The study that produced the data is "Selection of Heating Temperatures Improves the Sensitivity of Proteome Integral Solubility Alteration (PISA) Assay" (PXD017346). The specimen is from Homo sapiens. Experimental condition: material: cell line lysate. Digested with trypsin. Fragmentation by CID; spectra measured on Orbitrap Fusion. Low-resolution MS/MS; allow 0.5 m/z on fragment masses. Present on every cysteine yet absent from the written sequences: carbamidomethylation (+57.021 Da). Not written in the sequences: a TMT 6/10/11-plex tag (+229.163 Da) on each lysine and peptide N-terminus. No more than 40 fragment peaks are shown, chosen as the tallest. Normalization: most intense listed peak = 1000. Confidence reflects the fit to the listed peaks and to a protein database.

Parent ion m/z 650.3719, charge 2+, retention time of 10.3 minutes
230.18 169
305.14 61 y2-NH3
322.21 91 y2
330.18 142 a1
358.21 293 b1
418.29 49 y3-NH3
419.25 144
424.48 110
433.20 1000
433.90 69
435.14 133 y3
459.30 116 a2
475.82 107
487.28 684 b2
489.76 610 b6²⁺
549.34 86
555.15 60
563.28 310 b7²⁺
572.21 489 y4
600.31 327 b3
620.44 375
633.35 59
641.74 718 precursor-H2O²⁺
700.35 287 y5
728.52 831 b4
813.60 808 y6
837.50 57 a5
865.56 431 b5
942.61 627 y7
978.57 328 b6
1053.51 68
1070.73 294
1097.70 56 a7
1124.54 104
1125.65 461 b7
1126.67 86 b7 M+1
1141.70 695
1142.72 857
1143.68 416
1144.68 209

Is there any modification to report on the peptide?
No, none to report.

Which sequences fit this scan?
QEIQHLFR, 99%

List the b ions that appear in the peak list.
b1, b2, b3, b4, b5, b6 and b7.

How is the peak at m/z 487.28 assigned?
m/z 487.28 is identified as b2, representing the first 2 residues (QE), charge 1+.

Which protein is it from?
Dolichyl-diphosphooligosaccharide--protein glycosyltransferase subunit 2 (RPN2, P04844), residues 524 to 531.

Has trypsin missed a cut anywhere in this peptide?
Missed cleavages: none.